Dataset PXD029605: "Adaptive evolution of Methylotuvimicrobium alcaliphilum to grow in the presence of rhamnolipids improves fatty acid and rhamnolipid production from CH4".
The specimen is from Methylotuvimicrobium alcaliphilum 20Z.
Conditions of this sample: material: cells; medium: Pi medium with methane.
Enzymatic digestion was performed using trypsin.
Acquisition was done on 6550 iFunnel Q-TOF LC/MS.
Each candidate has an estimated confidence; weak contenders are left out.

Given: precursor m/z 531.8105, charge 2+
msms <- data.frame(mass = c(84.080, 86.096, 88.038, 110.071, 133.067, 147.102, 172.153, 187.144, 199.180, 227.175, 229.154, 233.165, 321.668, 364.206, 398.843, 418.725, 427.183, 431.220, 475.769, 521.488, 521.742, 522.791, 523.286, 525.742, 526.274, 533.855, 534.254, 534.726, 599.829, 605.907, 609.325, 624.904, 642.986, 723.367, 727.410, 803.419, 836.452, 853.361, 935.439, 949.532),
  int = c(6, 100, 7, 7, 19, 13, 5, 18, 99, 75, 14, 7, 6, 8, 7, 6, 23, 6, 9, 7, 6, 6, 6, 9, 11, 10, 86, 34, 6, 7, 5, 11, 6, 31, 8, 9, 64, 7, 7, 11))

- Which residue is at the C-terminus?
  Lysine, written K.

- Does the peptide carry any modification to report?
  The answer is no.

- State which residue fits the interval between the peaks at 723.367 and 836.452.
  They sit 113.085 apart, and that matches leucine or isoleucine (L/I) (residue mass 113.084).

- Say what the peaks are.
  - y5, 609.325
- y6, 723.367
- y7, 836.452
- y7²⁺, 418.725
- y8, 949.532
- b2, 227.175
- a2, 199.180
- immonium K-NH3, 84.080
- immonium L/I, 86.096

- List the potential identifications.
  LLINDLSFK (prob. 0.99)

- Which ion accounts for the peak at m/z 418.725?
  The annotation at m/z 418.725 is y7²⁺, which stands for the last 7 residues (INDLSFK), charge 2+.

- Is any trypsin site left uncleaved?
  Zero.

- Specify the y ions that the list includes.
  y5, y6, y7 and y8.

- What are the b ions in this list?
  b2.